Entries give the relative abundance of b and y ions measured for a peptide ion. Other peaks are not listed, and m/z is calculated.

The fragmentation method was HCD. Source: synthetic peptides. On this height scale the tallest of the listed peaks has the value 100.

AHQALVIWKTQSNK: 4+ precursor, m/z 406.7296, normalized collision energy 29
147.113 24 y1
209.103 32 b2
261.156 9 y2
337.162 48 b3
348.188 12 y3
353.198 5 y6++
408.199 100 b4
446.238 56 y7++
476.246 11 y4
502.780 29 y8++
521.283 78 b5
552.314 9 y9++
577.294 69 y5
620.352 20 b6
705.389 62 y6
891.468 33 y7

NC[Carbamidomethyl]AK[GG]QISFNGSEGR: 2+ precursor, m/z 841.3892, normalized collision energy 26
175.119 7 y1
232.140 4 y2
275.081 7 b2
346.118 5 b3
505.237 7 y5
547.765 35 y10++
588.256 8 b4
619.279 7 y6
668.834 4 y11++
704.352 15 y12++
716.314 8 b5
766.348 9 y7
784.368 25 y13++
829.398 14 b6
853.380 41 y8
966.464 18 y9
1094.522 100 y10
1336.660 8 y11
1407.698 7 y12

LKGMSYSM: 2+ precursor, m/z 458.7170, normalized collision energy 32
150.058 100 y1
237.090 55 y2
242.186 7 b2
299.208 2 b3
384.191 1 b7++
400.154 1 y3
430.248 3 b4
517.280 7 b5
680.344 9 b6
767.376 5 b7
803.343 7 y7

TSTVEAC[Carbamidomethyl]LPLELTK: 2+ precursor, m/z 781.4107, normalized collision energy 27
147.113 4 y1
189.087 7 b2
248.160 11 y2
290.135 15 b3
361.245 8 y3
389.203 10 b4
487.273 2 y8++
490.287 7 y4
518.246 8 b5
587.313 2 y10++
589.283 4 b6
603.371 2 y5
636.847 4 y11++
687.371 4 y12++
700.424 75 y6
749.313 2 b7
813.508 29 y7
862.398 3 b8
973.539 60 y8
1044.576 80 y9
1173.618 100 y10
1272.687 23 y11
1373.734 7 y12

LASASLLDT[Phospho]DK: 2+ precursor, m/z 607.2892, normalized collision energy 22
147.113 6 y1
185.128 49 b2
272.160 12 b3
343.198 8 b4
430.230 7 b5
443.154 4 y3
515.229 12 y9++
543.314 6 b6
550.747 5 y10++
558.181 10 y4
656.398 3 b7
671.265 23 y5
771.425 3 b8
784.349 16 y6
871.381 40 y7
942.418 20 y8
1029.450 100 y9
1100.487 17 y10

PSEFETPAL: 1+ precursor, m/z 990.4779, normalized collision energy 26
185.092 3 b2
300.192 23 y3
314.135 17 b3
401.239 22 y4
461.203 20 b4
530.282 1 y5
590.246 34 b5
677.350 3 y6
691.293 100 b6
788.346 6 b7
859.383 13 b8

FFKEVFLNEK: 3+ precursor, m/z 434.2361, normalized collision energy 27
147.113 12 y1
252.145 7 y4++
276.155 13 y2
276.644 5 b4++
295.144 9 b2
325.679 14 y5++
326.179 8 b5++
390.198 66 y3
399.713 2 b6++
423.239 6 b3
503.282 100 y4
503.782 25 y8++
552.282 31 b4
577.316 42 y9++
650.351 51 y5
651.350 53 b5
749.419 14 y6
798.419 17 b6
878.462 33 y7

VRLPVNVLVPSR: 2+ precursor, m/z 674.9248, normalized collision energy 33
175.119 62 y1
256.177 53 b2
340.216 5 b6++
359.204 52 y3
369.261 22 b3
389.750 18 b7++
446.292 13 b8++
458.272 16 y4
490.798 10 y9++
495.827 3 b9++
547.340 9 y10++
571.356 17 y5
625.391 8 y11++
670.425 10 y6
679.425 12 b6
778.493 21 b7
784.468 24 y7
883.536 7 y8
891.577 26 b8
980.589 100 y9
990.646 67 b9
1093.673 64 y10
1174.731 16 b11

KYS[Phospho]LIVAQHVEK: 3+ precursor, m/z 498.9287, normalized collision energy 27
147.113 21 y1
256.645 13 y4++
276.155 8 y2
292.166 10 b2
356.193 29 y6++
375.224 16 y3
405.727 39 y7++
512.283 36 y4
560.781 7 b9++
572.248 6 b4
640.341 30 y5
674.837 18 b11++
683.842 12 y11++
685.332 48 b5
711.378 100 y6
784.400 20 b6
810.447 52 y7
855.438 6 b7
923.531 5 y8
983.496 11 b8

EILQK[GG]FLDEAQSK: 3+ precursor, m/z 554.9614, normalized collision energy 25
147.113 1 y1
234.145 5 y2
243.134 11 b2
339.159 4 y6++
356.218 2 b3
362.203 4 y3
395.701 9 y7++
433.241 14 y4
437.245 1 b6++
469.235 7 y8++
484.277 9 b4
562.283 22 y5
590.304 30 y9++
654.333 18 y10++
677.310 100 y6
710.875 49 y11++
726.414 2 b5
767.417 2 y12++
790.394 41 y7
873.483 5 b6
937.463 13 y8
1179.600 3 y9